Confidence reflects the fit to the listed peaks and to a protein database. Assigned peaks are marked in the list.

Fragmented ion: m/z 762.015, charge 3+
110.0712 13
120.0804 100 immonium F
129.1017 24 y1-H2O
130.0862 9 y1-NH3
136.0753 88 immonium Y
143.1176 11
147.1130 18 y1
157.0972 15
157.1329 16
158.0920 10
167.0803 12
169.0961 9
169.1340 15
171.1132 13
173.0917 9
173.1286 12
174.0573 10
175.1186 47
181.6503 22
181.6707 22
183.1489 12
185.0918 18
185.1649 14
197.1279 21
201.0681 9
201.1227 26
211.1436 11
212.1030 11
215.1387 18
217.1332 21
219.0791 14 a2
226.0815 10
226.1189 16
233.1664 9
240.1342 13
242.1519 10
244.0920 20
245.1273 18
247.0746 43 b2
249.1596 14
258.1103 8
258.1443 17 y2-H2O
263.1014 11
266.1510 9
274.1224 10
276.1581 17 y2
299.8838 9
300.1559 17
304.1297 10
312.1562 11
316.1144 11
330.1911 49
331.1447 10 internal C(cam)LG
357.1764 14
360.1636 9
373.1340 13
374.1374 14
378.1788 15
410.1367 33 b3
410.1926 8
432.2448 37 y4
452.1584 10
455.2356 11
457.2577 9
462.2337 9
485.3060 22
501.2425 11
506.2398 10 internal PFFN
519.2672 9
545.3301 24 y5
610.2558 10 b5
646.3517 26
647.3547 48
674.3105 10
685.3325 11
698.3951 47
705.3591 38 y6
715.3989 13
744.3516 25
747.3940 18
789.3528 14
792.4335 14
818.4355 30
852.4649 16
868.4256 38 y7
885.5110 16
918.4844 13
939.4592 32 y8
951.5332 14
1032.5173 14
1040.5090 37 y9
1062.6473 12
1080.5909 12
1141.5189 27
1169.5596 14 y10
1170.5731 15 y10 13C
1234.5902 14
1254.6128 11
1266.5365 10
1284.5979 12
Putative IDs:
1. MDYLSPFFNETAYC(cam)LGVEK | 0.99
Calculated mass: 2283.0228 Da
Intensity explained: 34%
Cleavages seen: 12 of 18
Observed mass: 2283.023 Da
Residues whose order the peaks leave open: M1-D2, L4-S5, P6-N9, G16-V17

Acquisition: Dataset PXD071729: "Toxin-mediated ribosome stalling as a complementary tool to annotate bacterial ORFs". Biological source: Mycobacterium tuberculosis H37Rv. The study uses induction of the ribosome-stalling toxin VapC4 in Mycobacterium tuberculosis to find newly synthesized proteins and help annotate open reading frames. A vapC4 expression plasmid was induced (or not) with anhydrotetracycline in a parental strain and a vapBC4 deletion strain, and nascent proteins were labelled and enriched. Digested with trypsin. MS used: Orbitrap Eclipse.